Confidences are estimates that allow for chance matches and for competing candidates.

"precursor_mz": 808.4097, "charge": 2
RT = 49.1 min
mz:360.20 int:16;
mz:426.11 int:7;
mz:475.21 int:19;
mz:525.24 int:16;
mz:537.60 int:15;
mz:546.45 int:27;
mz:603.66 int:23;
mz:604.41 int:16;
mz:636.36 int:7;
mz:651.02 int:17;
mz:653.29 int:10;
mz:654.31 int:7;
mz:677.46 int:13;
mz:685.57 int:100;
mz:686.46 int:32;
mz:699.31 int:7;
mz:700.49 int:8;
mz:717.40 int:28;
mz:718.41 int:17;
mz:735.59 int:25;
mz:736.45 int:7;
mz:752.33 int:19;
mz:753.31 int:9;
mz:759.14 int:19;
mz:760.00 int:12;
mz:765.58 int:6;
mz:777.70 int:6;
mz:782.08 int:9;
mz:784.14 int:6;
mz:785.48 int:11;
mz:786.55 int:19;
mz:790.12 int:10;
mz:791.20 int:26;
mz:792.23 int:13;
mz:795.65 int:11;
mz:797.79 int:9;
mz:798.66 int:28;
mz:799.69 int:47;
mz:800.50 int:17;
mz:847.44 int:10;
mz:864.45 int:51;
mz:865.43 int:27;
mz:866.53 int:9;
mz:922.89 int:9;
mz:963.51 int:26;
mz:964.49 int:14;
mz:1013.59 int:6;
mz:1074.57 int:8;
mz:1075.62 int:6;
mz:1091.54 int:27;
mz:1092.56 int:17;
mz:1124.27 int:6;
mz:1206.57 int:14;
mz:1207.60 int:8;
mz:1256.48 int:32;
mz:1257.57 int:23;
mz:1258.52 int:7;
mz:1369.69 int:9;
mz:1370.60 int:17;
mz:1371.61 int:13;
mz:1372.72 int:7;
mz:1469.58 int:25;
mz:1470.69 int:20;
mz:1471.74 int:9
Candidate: VFYDQVFNKDNVK
Certainty: confident, 99%
PTMs: none; Molecular formula: C75H110N18O22; Precursor mass error: +0.4 ppm; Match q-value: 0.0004
Fragment matches: 360.20 y3 | 475.21 y4 | 525.24 b4 | 546.45 y9++ | 636.36 b5-NH3 | 653.29 b5 | 685.57 y11++ | 699.31 y6-H2O | 717.40 y6 | 718.41 y6 isotope | 752.33 b6 | 753.31 b6 isotope | 759.14 y12++ | 799.69 precursor-H2O++ | 847.44 y7-NH3 | 864.45 y7 | 865.43 y7 isotope | 963.51 y8 | 964.49 y8 isotope | 1013.59 b8 | 1074.57 y9-NH3 | 1075.62 y9-NH3 isotope | 1091.54 y9 | 1092.56 y9 isotope | 1206.57 y10 | 1207.60 y10 isotope | 1256.48 b10 | 1257.57 b10 isotope | 1369.69 y11 | 1370.60 b11 | 1371.61 b11 isotope | 1469.58 b12 | 1470.69 b12 isotope

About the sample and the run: The study covers Streptococcus agalactiae FSL S3-026 and Streptococcus dysgalactiae subsp. equisimilis SK1249. Protein cleavage by trypsin. The fragment scans are low resolution (about ±0.5 m/z).